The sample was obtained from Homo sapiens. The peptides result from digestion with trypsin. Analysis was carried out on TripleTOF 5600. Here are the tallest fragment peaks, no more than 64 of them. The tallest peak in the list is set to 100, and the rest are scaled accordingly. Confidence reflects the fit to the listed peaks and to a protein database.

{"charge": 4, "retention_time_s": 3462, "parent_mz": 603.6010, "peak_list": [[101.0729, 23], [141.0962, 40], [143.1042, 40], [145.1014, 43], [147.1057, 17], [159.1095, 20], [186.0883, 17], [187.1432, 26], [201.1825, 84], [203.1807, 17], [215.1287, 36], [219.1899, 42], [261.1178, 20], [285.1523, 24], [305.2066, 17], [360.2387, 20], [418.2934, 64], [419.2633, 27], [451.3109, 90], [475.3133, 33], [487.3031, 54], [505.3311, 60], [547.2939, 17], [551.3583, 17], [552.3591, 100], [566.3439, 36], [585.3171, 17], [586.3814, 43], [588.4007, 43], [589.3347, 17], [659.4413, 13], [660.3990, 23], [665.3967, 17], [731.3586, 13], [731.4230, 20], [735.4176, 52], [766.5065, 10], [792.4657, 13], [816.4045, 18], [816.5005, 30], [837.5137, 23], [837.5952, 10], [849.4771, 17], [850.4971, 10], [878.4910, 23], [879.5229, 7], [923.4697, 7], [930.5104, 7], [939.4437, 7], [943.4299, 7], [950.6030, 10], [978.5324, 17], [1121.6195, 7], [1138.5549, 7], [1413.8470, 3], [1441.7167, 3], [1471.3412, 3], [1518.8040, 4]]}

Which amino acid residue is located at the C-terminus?
That is lysine (K).

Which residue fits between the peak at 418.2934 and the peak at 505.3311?
The spacing comes out at 87.0377. That corresponds to serine (S), residue mass 87.0320.

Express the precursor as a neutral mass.
From (m/z − 1.00728) × 4 we get 2410.375 Da.

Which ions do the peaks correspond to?
552.3591 y(2)
451.3109 y(1)
418.2934 b(1)
505.3311 b(2)
586.3814 b(3)-H2O
419.2633 y(5)²⁺
285.1523 internal ANV
837.5137 y(5)
849.4771 b(6)
978.5324 b(7)
792.4657 b(5)
766.5065 y(4)
950.6030 y(6)

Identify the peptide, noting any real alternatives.
[+304.2054]-ISVMGGEQAANVLATITK[+304.2054] (99%)